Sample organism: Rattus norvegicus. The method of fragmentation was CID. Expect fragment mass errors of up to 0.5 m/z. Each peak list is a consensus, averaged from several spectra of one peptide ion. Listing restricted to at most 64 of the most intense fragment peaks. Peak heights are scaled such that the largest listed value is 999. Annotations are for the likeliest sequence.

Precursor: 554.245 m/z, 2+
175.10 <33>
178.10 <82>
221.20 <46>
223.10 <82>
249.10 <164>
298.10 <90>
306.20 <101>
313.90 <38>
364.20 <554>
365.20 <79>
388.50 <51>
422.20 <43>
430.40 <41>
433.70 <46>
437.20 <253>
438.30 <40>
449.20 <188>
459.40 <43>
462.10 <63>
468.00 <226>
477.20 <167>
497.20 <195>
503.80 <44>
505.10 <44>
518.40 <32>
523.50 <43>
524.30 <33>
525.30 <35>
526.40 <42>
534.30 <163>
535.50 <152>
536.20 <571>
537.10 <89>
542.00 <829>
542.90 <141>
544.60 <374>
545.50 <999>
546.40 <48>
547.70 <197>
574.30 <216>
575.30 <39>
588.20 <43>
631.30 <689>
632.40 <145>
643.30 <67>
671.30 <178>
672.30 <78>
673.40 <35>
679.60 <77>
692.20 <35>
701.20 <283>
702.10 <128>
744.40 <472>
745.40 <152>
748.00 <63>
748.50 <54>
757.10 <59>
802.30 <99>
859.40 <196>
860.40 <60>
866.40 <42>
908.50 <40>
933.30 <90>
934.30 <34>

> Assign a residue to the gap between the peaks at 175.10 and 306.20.
A gap of 131.10 fits methionine (M), residue mass 131.04.

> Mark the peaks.
y(1)	175.10
a(2)	221.20
b(2)	249.10
y(2)	306.20
b(3)	364.20
b(3) isotope	365.20
y(7) 2+	430.40
y(3)	437.20
y(3) isotope	438.30
a(4)	449.20
b(4)	477.20
b(5)	534.30
p-H2O 2+	545.50
y(4)	574.30
y(4) isotope	575.30
y(5)	631.30
y(5) isotope	632.40
a(6)	643.30
b(6)	671.30
b(6) isotope	672.30
y(6)	744.40
y(6) isotope	745.40
b(7)	802.30
y(7)	859.40
y(7) isotope	860.40
b(8)	933.30
b(8) isotope	934.30

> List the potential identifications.
1) Q[Gln->pyro-Glu]HDLGHMMR	0.99

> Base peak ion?
mz=545.50; ion=p-H2O 2+; description=the whole peptide after loss of water

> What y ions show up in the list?
y1, y2, y3, y4, y5, y6 and y7.

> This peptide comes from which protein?
Fibronectin (Fn1, P04937), residues 487 to 495.